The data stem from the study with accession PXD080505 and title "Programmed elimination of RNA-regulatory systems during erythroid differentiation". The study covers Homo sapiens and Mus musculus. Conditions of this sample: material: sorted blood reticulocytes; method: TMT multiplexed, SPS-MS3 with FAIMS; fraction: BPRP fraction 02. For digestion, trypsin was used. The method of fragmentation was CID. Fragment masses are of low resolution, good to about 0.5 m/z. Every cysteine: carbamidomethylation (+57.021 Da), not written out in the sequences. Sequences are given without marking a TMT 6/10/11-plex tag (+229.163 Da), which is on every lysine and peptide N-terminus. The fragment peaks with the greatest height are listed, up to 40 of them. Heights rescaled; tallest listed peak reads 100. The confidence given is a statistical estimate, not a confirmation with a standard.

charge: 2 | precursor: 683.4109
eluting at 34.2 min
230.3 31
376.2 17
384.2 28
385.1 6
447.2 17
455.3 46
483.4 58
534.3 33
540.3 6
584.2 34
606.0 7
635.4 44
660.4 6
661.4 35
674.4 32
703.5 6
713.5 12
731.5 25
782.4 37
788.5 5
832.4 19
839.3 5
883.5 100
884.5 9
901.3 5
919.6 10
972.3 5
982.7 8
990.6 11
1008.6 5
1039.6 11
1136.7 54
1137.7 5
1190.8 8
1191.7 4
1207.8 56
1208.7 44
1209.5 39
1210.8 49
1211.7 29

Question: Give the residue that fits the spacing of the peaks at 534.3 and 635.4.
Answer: The gap comes to 101.1. The residue that fits is threonine (T), residue mass 101.0.

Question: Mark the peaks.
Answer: 376.2 -> y1, 447.2 -> y2, 534.3 -> y3, 635.4 -> y4, 782.4 -> y5, 883.5 -> y6, 982.7 -> y7, 1039.6 -> y8, 384.2 -> b2, 483.4 -> b3, 584.2 -> b4, 731.5 -> b5, 832.4 -> b6, 919.6 -> b7, 990.6 -> b8, 713.5 -> b5-H2O, 901.3 -> b7-H2O, 455.3 -> a3, 703.5 -> a5, 674.4 -> precursor-H2O^2, 385.1 -> b2 M+1, 884.5 -> y6 M+1

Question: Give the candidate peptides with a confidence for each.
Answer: PGVTFTSAK
Assignment confidence: 0.99

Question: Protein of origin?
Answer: (E3-independent) E2 ubiquitin-conjugating enzyme (UBE2O, Q9C0C9, Homo sapiens), residues 917 to 925 (other genes whose proteins hold it: 1).

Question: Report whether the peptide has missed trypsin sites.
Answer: It has none.

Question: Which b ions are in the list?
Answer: b2, b3, b4, b5, b6, b7 and b8.